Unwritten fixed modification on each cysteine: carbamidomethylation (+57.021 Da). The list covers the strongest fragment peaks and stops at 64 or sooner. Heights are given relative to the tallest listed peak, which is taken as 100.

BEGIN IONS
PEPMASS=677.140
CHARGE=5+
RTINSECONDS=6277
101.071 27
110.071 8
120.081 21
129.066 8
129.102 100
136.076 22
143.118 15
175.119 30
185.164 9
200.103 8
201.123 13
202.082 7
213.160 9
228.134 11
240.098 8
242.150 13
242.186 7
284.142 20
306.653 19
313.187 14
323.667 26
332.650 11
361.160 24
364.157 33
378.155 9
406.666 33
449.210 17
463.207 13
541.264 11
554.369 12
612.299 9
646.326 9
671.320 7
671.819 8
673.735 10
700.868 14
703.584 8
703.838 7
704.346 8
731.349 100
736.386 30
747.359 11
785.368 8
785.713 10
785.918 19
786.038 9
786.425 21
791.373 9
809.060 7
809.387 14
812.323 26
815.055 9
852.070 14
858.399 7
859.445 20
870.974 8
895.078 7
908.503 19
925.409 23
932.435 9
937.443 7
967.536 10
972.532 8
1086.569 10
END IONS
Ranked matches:
1) KIQALQQQ[+0.9840]ADEAEDRAQGLQRELDGERER | 0.25
2) KIQALQQ[+0.9840]QADEAEDRAQGLQRELDGERER | 0.20
3) KIQALQ[+0.9840]QQADEAEDRAQGLQRELDGERER | 0.20
4) KIQALQQQADEAEDRAQ[+0.9840]GLQRELDGERER | 0.10
These differ only in where the modification sits.
Neutral mass: 3380.664 Da
Labelled peaks (top candidate): 101.07 is imm(Q) | 175.12 is y1 | 242.19 is b2 | 323.67 is y5 2+ | 554.37 is b5 | 646.33 is y5 | 673.74 is parent-NH3 5+ | 700.87 is y11 2+ | 785.37 is b14 2+ | 791.37 is y20 3+ | 815.06 is y21 3+

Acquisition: Species: Homo sapiens. The protease used was trypsin. Fragment ions were generated by HCD.